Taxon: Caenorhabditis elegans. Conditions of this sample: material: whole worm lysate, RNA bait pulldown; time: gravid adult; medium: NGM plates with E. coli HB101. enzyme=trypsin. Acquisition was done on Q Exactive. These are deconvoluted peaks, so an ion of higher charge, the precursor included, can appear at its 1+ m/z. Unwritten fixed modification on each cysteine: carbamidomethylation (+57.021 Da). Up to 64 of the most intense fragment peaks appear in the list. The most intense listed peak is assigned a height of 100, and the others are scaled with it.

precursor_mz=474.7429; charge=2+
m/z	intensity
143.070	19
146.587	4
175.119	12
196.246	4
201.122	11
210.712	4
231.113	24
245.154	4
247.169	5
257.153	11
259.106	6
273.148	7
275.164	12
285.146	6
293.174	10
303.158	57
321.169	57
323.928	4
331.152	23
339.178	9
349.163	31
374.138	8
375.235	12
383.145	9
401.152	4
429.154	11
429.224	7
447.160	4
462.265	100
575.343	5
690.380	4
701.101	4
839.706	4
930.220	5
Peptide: [-17.0265]-QFDISSLR, 99%
Theoretical neutral mass: 947.4712 Da; Mass error: +0.0 ppm; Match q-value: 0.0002; From protein: Medium-chain acyl-CoA ligase ACSF2, mitochondrial (acs-2, O18693); Position in protein: 358-365; Organism: Caenorhabditis elegans; Stretches of unproven order: Q1-F2, S6-L7
Ions assigned:
143.070	19	unassigned
146.587	4	unassigned
175.119	12	y1
196.246	4	unassigned
201.122	11	unassigned
210.712	4	unassigned
231.113	24	a2
245.154	4	unassigned
247.169	5	unassigned
257.153	11	unassigned
259.106	6	b2
273.148	7	unassigned
275.164	12	unassigned
285.146	6	unassigned
293.174	10	unassigned
303.158	57	unassigned
321.169	57	unassigned
323.928	4	unassigned
331.152	23	unassigned
339.178	9	unassigned
349.163	31	unassigned
374.138	8	b3
375.235	12	y3
383.145	9	unassigned
401.152	4	unassigned
429.154	11	unassigned
429.224	7	unassigned
447.160	4	unassigned
462.265	100	y4
575.343	5	y5
690.380	4	y6
701.101	4	unassigned
839.706	4	unassigned
930.220	5	unassigned